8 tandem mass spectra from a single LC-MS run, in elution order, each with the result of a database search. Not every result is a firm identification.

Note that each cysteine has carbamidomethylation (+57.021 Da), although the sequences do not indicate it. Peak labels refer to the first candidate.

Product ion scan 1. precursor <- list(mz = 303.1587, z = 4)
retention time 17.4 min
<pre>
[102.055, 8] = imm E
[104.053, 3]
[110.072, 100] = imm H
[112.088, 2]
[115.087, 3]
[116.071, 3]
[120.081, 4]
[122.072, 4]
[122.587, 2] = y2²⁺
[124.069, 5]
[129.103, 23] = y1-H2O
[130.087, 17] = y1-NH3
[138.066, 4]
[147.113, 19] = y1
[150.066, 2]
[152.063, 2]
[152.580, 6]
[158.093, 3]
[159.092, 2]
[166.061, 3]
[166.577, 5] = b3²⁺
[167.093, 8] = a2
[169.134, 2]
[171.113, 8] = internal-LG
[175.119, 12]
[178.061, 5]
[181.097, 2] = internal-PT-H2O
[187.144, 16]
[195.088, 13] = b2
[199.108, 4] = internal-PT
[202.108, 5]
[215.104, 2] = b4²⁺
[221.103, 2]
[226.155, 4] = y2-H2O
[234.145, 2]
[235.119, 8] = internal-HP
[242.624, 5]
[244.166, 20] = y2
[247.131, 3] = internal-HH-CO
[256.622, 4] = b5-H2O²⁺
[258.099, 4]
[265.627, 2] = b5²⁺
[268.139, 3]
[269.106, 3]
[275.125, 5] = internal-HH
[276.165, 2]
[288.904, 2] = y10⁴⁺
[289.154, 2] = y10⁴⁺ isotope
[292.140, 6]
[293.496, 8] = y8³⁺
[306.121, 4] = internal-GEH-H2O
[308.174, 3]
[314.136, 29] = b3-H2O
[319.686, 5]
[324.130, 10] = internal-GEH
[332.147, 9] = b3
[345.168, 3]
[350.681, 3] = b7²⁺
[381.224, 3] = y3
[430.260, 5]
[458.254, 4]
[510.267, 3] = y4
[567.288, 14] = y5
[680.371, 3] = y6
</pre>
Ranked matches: {"GHHPTLGEHPK": 0.99}

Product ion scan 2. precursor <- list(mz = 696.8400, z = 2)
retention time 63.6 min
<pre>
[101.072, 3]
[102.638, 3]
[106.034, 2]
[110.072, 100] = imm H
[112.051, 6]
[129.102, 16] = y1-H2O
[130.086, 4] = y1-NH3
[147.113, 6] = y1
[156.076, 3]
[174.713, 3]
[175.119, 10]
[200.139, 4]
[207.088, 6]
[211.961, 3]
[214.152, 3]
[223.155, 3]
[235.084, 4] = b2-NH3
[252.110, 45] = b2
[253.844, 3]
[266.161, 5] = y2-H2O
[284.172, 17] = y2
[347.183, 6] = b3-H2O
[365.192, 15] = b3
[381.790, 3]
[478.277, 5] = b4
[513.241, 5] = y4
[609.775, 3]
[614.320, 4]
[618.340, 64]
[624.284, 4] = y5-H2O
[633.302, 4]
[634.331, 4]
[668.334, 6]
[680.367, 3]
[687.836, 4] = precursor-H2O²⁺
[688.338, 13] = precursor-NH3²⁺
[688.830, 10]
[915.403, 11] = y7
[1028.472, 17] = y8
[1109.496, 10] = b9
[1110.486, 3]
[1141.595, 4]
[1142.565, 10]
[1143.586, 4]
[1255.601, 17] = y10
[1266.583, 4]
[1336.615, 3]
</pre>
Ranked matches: {"HNIICLQ[Deamidated]NDHK": 0.98}

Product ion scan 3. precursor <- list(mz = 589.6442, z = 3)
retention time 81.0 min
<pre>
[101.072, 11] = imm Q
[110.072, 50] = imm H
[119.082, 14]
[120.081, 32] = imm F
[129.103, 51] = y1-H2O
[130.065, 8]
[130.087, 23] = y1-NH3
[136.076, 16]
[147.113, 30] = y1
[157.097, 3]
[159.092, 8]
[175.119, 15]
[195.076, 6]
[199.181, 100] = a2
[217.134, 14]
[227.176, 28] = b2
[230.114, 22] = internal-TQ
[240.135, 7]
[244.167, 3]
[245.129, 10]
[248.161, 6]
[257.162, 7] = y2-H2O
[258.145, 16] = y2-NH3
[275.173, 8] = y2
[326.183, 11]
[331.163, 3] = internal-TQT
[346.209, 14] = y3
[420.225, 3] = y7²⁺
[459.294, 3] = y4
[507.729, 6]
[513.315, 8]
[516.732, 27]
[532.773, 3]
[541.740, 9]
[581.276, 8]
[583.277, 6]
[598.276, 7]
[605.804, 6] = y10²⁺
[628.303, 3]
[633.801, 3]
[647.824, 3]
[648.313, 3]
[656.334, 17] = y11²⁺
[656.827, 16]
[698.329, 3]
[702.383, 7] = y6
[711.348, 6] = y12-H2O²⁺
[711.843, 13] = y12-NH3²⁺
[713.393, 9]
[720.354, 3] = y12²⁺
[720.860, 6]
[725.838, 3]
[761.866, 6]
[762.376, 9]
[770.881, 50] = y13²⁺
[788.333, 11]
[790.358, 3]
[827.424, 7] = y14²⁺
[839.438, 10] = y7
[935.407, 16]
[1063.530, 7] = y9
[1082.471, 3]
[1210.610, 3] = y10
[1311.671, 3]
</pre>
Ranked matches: {"LITQTFSHHN[Deamidated]QLAQK": 0.55, "LITQTFSHHNQ[Deamidated]LAQK": 0.45}

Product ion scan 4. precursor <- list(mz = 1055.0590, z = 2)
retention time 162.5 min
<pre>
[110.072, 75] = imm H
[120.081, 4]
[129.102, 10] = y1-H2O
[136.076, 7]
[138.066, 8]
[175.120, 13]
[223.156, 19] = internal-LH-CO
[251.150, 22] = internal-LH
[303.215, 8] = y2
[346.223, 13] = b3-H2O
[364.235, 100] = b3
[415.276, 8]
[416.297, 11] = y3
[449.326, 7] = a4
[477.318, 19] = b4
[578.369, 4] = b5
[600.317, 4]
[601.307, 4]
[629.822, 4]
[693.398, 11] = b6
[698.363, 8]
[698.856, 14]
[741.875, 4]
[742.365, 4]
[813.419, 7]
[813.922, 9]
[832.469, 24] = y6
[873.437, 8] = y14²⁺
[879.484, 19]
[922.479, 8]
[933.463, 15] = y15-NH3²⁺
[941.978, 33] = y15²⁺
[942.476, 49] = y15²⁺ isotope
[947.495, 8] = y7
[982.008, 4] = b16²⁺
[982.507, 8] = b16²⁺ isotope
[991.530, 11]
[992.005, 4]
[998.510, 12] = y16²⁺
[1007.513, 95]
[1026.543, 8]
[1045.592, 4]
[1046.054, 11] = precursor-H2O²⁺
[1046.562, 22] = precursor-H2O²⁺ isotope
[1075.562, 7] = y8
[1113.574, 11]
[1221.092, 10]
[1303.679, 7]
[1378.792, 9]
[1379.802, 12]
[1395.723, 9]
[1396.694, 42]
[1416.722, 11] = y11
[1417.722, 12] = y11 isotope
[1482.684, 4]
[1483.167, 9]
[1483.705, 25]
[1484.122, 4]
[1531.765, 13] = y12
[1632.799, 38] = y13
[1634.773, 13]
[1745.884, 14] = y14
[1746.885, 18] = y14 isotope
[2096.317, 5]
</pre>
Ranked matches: {"LLHITDNNLQDWTEIRK": 0.99}

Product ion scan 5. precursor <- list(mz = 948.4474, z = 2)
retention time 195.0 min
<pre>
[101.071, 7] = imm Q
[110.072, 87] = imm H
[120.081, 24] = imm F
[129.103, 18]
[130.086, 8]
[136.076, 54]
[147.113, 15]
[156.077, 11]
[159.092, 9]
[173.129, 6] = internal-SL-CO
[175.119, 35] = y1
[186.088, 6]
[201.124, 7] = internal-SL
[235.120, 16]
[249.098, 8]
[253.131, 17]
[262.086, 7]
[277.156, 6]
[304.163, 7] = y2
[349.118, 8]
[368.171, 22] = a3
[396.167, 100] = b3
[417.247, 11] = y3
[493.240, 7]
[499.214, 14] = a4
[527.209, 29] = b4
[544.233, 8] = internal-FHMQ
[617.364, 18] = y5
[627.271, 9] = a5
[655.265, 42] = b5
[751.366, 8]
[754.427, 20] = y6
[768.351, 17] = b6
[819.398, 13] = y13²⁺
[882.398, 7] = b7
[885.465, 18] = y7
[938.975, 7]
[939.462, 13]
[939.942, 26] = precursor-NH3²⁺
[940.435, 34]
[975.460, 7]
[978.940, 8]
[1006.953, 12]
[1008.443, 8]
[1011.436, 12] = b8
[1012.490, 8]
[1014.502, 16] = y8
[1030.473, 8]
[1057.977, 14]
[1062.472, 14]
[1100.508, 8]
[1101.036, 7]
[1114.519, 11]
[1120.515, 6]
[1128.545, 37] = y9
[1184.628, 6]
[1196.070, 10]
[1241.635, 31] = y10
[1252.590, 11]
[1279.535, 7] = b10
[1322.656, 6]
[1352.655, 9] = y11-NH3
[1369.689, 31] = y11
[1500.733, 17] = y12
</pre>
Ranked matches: {"[Gln->pyro-Glu]-QFHMQLNEMHSLLER": 0.99}

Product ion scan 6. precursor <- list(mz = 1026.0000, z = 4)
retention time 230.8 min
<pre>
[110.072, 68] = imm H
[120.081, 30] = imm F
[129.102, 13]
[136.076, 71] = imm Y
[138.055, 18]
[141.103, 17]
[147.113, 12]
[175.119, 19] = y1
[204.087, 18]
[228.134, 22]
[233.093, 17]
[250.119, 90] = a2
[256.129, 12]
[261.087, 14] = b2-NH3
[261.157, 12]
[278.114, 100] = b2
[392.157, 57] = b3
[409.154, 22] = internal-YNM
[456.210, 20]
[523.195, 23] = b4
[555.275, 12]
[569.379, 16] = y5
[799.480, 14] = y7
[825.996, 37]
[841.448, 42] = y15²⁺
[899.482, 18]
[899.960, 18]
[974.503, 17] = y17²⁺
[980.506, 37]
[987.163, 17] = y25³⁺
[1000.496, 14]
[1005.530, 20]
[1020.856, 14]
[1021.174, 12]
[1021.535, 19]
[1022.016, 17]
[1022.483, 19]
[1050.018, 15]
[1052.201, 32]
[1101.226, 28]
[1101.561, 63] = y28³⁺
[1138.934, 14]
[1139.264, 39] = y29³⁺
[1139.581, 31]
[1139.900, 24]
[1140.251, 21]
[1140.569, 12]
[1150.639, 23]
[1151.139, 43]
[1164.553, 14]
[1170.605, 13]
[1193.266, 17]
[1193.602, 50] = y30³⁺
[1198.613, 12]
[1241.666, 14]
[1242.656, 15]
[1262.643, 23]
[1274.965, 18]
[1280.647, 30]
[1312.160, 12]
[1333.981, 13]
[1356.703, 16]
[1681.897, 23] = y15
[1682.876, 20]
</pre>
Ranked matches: {"NYNMYIFPVHWQFGQLDQ[Deamidated]HPIDGYLSHTELAPLR": 0.60, "NYNMYIFPVHWQFGQLDQHPIDGYLSHTELAPLR picked at isotope +1": 0.10, "NYNMYIFPVHWQ[Deamidated]FGQLDQHPIDGYLSHTELAPLR": 0.10, "NYNMYIFPVHWQFGQ[Deamidated]LDQHPIDGYLSHTELAPLR": 0.10}

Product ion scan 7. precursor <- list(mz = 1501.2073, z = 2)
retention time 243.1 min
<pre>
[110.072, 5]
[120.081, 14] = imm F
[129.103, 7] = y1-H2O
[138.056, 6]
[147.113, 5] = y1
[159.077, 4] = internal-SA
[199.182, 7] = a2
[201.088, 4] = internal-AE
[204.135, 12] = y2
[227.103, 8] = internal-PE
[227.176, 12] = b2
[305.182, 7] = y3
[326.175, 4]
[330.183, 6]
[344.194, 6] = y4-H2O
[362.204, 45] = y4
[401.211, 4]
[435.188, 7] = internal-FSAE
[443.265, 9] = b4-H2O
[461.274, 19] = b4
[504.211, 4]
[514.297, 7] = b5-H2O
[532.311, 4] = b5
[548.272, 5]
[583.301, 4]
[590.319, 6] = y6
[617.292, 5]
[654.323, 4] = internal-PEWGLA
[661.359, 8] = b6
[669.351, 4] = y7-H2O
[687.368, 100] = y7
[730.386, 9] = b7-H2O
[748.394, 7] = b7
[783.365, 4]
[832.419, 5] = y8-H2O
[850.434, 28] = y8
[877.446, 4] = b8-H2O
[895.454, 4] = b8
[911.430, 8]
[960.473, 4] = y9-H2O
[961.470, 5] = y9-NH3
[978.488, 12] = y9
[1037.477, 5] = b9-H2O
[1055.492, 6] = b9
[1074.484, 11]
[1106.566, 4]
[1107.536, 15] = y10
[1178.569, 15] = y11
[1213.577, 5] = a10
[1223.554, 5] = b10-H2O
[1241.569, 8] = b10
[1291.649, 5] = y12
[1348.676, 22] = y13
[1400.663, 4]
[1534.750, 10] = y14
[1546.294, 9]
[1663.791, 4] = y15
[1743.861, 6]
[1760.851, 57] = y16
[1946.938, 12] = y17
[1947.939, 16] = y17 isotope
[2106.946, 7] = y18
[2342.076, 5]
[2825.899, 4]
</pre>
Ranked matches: {"LLFSAESFCWPEWGLAEQYPEVGTGK": 0.99}

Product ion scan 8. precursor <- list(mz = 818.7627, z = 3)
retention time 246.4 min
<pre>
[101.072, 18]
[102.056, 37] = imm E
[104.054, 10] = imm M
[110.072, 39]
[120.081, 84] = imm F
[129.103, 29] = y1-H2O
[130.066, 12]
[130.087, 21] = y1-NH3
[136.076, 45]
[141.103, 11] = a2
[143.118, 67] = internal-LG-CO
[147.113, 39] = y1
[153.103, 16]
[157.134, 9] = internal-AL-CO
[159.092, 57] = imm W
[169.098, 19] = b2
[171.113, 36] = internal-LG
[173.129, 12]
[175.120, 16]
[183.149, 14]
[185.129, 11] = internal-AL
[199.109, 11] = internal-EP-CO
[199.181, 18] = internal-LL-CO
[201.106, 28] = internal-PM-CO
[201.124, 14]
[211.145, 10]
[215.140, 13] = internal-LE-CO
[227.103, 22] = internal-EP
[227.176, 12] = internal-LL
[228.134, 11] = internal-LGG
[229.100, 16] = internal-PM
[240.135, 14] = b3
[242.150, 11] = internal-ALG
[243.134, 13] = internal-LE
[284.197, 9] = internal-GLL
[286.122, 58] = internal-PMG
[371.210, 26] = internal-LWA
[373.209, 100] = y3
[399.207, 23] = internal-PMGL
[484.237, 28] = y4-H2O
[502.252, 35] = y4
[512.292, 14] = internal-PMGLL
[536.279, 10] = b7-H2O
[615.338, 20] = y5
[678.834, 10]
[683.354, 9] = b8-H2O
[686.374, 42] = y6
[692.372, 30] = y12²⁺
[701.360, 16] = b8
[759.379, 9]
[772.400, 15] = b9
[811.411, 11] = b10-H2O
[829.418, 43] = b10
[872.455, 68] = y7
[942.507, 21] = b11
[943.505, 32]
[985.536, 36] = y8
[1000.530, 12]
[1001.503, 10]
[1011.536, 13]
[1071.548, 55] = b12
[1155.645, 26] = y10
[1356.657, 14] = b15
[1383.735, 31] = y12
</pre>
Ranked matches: {"APALGGSFAGLEPMGLLWALEPEK": 0.99}

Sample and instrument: The analysed material came from Homo sapiens. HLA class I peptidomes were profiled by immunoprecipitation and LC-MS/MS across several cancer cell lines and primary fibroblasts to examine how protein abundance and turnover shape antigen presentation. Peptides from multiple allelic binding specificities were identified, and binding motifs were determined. Fragmentation used: HCD.